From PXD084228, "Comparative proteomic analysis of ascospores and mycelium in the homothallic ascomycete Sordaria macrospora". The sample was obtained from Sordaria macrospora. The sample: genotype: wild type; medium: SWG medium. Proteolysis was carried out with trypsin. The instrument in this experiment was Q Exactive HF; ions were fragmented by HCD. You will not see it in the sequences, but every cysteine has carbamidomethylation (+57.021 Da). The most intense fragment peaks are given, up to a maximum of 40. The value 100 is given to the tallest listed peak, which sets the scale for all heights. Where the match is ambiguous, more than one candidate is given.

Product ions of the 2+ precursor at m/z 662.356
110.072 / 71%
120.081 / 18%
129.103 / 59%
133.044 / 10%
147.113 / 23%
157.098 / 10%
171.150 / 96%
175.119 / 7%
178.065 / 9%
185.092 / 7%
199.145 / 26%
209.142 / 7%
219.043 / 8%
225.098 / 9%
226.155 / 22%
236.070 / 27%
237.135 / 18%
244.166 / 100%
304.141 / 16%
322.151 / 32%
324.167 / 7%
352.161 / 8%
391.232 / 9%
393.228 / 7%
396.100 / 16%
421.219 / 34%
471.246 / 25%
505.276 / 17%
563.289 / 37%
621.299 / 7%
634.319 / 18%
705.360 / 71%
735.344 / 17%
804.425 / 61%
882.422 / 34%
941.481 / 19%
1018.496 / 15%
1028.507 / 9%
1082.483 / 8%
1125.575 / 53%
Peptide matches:
- VVPSHVAENFPK	0.99
Intensity explained: 84% | Bonds covered: 10 of 11 | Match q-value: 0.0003 | Protein match: Large ribosomal subunit protein bL28m (SMACR_08141, A0A8S8ZI80) | Protein positions: 58-69 | Species: Sordaria macrospora | Residues the ladder does not order: none
Fragment assignments:
110.072 Imm-H
120.081 Imm-F
129.103 y(1)-H2O
147.113 y(1)
157.098 internal-PS-CO
171.150 a(2)
185.092 internal-PS
199.145 b(2)
209.142 internal-HV-CO
225.098 internal-SH
226.155 y(2)-H2O
237.135 internal-HV
244.166 y(2)
304.141 internal-PSH-H2O
322.151 internal-PSH
324.167 internal-SHV
391.232 y(3)
421.219 internal-VPSH
471.246 y(8)^2+
505.276 y(4)
563.289 y(10)^2+
621.299 internal-PSHVAE
634.319 y(5)
705.360 y(6)
804.425 y(7)
941.481 y(8)
1028.507 y(9)
1125.575 y(10)